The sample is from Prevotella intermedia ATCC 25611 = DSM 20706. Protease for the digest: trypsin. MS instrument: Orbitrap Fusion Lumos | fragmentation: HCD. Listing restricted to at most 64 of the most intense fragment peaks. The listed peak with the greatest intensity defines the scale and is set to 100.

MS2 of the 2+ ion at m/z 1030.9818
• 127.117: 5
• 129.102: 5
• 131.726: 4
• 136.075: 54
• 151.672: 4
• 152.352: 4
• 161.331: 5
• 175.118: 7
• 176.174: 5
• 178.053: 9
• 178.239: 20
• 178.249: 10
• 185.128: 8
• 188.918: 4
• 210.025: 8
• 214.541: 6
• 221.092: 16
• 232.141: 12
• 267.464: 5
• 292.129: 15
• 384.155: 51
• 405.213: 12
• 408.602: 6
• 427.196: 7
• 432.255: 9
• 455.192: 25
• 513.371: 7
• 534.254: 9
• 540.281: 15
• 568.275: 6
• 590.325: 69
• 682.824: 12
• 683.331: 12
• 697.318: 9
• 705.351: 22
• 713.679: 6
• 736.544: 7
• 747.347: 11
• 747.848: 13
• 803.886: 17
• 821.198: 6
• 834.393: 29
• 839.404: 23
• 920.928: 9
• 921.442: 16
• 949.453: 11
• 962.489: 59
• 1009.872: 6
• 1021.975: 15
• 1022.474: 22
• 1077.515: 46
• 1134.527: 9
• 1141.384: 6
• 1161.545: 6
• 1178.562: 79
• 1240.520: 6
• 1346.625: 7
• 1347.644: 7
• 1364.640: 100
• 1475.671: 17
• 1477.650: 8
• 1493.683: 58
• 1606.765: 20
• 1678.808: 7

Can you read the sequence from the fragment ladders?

The precursor's neutral mass is 2059.949 Da, given m/z 1030.9818 and charge 2+.

Stepping through the y ions from the C-terminus, beginning from water plus a proton (19.018):
y1 175.118: +156.100 = R
y2 232.141: +57.023 = G
y4 432.255: +200.114 = a mass that would fit L/I + S, or T + V
y6 590.325: +158.070 = a mass that would fit A + S, or G + T
y7 705.351: +115.026 = D
y8 834.393: +129.042 = E
y9 962.489: +128.096 = K
y10 1077.515: +115.026 = D
y11 1178.562: +101.047 = T
y12 1364.640: +186.078 = W
y13 1493.683: +129.043 = E
y14 1606.765: +113.082 = L/I
From: last y ion; to: whole peptide (MH+); difference: 454.19 = an unread stretch

Reading the b ions from the N-terminus, with a proton (1.007) as the start:
b2 221.092: +220.085 = a mass that would fit G + Y
b3 384.155: +163.063 = Y
b4 455.192: +71.037 = A
b5 568.275: +113.083 = L/I
b6 697.318: +129.043 = E

Together the steps give (220.085 Da)YALEWTDKED(158.070 Da)(200.114 Da)GR, with each open stretch written as its mass. L is written for L/I.

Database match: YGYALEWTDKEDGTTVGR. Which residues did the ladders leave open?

220.085: YG, 220.085 by calculation
158.070: GT, 158.069 by calculation
200.114: TV, 200.116 by calculation
Its calculated mass is 2059.949 Da, and the precursor gives 2059.949.

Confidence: confident, 99%
Assigned peaks:
ion	m/z
Imm-Y	136.075
y1	175.118
AL internal	185.128
b2	221.092
y2	232.141
GYA internal	292.129
b3	384.155
GYAL internal	405.213
a4	427.196
y4	432.255
b4	455.192
a5	540.281
b5	568.275
y6	590.325
y12++	682.824
y12++ 13C	683.331
b6	697.318
y7	705.351
y13++	747.347
y13++ 13C	747.848
y14++	803.886
y8	834.393
y15++	839.404
y17++	949.453
y9	962.489
precursor-H2O++	1021.975
precursor-NH3++	1022.474
y10	1077.515
y11-NH3	1161.545
y11	1178.562
y12-H2O	1346.625
y12	1364.640
y13-H2O	1475.671
y13	1493.683
y14	1606.765